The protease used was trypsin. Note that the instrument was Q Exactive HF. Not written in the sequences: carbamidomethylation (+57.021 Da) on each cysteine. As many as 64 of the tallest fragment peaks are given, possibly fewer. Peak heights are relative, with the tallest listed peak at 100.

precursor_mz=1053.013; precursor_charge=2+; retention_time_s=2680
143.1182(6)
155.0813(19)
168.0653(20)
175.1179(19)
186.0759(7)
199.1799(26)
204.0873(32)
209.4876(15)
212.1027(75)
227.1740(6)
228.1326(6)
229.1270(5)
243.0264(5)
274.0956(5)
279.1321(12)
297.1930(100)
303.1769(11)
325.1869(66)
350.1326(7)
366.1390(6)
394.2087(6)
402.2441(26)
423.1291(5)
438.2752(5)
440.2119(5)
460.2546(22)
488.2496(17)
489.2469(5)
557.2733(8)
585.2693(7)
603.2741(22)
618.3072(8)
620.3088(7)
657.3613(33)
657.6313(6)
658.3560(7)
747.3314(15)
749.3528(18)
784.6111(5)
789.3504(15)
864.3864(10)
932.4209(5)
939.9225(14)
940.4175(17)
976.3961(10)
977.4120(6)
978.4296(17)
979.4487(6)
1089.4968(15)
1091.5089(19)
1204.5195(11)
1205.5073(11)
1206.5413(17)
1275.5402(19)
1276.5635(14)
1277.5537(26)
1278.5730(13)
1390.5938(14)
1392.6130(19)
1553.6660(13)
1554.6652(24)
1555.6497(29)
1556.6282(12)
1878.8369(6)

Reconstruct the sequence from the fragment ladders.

For precursor m/z 1053.013 and charge 2+: neutral mass 2104.011 Da.

Take water plus a proton (19.018) as the start and read the y series from the C-terminus:
y1 175.1179: +156.1001 = R
y2 303.1769: +128.0590 = Q
y3 402.2441: +99.0672 = V
y? 620.3088: +218.0647 = a gap that could be A + M(+15.99), or M + S
y? 749.3528: +129.0440 = E
y? 864.3864: +115.0336 = D
y? 978.4296: +114.0432 = N
y? 1091.5089: +113.0793 = L/I
y? 1206.5413: +115.0324 = D
y? 1554.6652: +348.1239 = a gap of unknown composition
y? 1878.8369: +324.1717 = a gap of unknown composition
Interval from the last y ion to the full peptide (MH+): 226.18 = perhaps L/I + L/I

The b series goes from the N-terminus, and its starting value is a proton (1.007):
b2 227.1740: +226.1667 = perhaps L/I + L/I
b? 438.2752: +211.1012 = a gap that could be N + P

Given the precursor mass, the b ion at 438.2752 and the y ion at 1554.6652 break bonds that are 113.09 apart: L/I

That gives [226.1667][211.1012]L[348.1239]DLNDE[218.0647]VQR; these steps do not settle the rest. Any L could be I.

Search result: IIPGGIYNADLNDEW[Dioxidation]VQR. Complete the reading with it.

Gap 226.1667 -> II (226.168)
Gap 211.1012 -> PGG (211.096)
Gap 348.1239 -> YNA (348.143)
Gap 218.0647 -> W[Dioxidation] (218.069)
Its calculated mass is 2104.023 Da, and the precursor gives 2104.011.

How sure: 0.90
Ion assignments: 175.1179 y1, 303.1769 y2, 402.2441 y3, 620.3088 y4, 749.3528 y5, 864.3864 y6, 978.4296 y7, 1091.5089 y8, 1206.5413 y9, 1277.5537 y10, 1554.6652 y12, 1878.8369 y16, 939.9225 y16²⁺, 227.1740 b2, 438.2752 b5, 603.2741 y4-NH3, 199.1799 a2, 212.1027 internal PGG, 228.1326 internal GGI, 325.1869 internal IPGG, 488.2496 internal PGGIY, 940.4175 y16²⁺ M+1